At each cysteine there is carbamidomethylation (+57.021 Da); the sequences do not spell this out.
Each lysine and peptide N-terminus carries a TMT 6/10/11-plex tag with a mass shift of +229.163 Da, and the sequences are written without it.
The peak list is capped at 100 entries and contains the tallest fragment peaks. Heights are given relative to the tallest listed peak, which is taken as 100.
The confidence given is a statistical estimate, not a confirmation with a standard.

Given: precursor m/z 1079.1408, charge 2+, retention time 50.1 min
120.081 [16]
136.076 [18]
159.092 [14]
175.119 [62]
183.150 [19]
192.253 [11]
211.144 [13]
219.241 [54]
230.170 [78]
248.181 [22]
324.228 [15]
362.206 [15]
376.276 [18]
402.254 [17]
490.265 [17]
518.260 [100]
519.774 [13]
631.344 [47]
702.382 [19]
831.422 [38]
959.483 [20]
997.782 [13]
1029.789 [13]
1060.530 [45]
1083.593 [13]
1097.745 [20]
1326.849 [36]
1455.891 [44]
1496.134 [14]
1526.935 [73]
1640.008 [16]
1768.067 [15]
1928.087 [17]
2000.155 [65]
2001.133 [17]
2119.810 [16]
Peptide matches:
#1 CGAIAEQTPILLLFLLR (99%)
Formula: C97[13C]4H170N23[15N]O25S | Monoisotopic mass: 2156.2594 Da | Backbone bonds with an ion: 8 of 16 | Species: Homo sapiens | Observed mass: 2156.267 Da
Peaks accounted for:
175.119 y1
1097.745 y9
1326.849 y11
1455.891 y12
1526.935 y13
1640.008 y14
1768.067 y16
518.260 b3
631.344 b4
702.382 b5
831.422 b6
959.483 b7
1060.530 b8
362.206 a1
490.265 a3
183.150 PI-CO internal
211.144 PI internal
324.228 PIL internal
120.081 immonium F
230.170 tag ion

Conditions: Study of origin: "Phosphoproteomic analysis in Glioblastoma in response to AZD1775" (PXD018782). The material is from Homo sapiens. Protease for the digest: trypsin. Fragmentation technique: HCD.